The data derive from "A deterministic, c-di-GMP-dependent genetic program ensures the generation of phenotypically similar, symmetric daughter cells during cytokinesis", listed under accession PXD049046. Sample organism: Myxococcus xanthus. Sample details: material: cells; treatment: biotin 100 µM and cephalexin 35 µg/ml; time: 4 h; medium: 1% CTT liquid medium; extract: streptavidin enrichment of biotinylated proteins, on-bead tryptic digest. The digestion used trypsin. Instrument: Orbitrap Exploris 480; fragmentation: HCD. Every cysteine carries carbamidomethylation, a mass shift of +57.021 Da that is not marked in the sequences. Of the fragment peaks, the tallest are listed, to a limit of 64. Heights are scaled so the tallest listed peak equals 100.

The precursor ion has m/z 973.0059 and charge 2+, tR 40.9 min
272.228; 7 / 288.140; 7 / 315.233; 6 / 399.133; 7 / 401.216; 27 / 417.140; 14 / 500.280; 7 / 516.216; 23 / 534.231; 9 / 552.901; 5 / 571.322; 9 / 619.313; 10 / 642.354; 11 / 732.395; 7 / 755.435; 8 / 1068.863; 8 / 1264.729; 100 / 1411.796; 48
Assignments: 401.216 (y3 +PER), 500.280 (y4 +V), 571.322 (y5 +A), 642.354 (y6 +A), 755.435 (y7 +L), 1264.729 (y12), 1411.796 (y13 +F), 534.231 (b5), 417.140 (b4-H2O), 516.216 (b5-H2O)
Putative peptide: DMTSVFPEGLILAAVPER
Confidence: very likely, 90%
Formula: C87H141N21O27S; Monoisotopic mass: 1944.0026 Da; Error: -2.8 ppm; Intensity explained: 82%; Bond coverage: 7 of 17; Source protein: Porphobilinogen deaminase (hemC, Q1D8Z8); Position in protein: 83-100; Measured neutral mass: 1943.997 Da